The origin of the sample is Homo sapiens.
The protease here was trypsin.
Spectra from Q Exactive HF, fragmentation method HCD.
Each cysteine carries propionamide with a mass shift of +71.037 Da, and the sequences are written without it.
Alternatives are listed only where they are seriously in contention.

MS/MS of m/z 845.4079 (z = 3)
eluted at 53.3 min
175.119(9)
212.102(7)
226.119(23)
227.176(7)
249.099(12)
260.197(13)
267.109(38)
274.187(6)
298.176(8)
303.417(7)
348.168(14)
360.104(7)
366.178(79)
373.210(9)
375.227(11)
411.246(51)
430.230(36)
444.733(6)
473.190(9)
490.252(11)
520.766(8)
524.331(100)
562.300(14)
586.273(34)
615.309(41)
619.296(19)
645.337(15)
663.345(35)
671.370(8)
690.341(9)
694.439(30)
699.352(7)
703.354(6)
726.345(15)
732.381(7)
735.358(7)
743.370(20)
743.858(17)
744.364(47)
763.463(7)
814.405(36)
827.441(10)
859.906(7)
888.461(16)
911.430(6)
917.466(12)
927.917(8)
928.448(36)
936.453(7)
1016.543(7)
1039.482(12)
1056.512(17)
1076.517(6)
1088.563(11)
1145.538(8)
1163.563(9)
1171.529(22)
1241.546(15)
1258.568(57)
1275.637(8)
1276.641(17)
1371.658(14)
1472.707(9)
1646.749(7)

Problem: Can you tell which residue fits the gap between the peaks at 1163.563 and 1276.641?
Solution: It works out to 113.078, which fits leucine or isoleucine (L/I) (residue mass 113.084).

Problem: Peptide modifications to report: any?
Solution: Modifications to report: none.

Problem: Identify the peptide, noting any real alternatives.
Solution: EHVPVTPQCTLSDQNAQGQGPEK
Posterior probability: 0.99

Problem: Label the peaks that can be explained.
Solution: 226.119 is int(PQ); 249.099 is b2-H2O; 267.109 is b2; 298.176 is int(PVT); 348.168 is b3-H2O; 366.178 is b3; 373.210 is y3; 430.230 is y4; 444.733 is b8++; 562.300 is b5; 586.273 is y11++; 615.309 is y6; 645.337 is b6-H2O; 663.345 is b6; 726.345 is y7-NH3; 743.370 is y7; 814.405 is y8; 888.461 is b8; 911.430 is y9-NH3; 927.917 is y17-NH3++; 928.448 is y9; 1039.482 is y10-NH3; 1056.512 is y10; 1076.517 is y20-NH3++; 1145.538 is b10-H2O; 1163.563 is b10; 1171.529 is y11; 1241.546 is y12-NH3; 1258.568 is y12; 1276.641 is b11; 1371.658 is y13; 1472.707 is y14; 1646.749 is y15

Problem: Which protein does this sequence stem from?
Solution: Tyrosine-protein phosphatase non-receptor type 13 (PTPN13, Q12923), residues 1459 to 1481.

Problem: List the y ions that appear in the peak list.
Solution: y3, y4, y6, y7, y8, y9, y10, y11, y12, y13, y14 and y15.

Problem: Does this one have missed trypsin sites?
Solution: No missed sites.

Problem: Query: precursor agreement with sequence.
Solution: The m/z should be 845.4028 in theory, so the error is +6.0 ppm.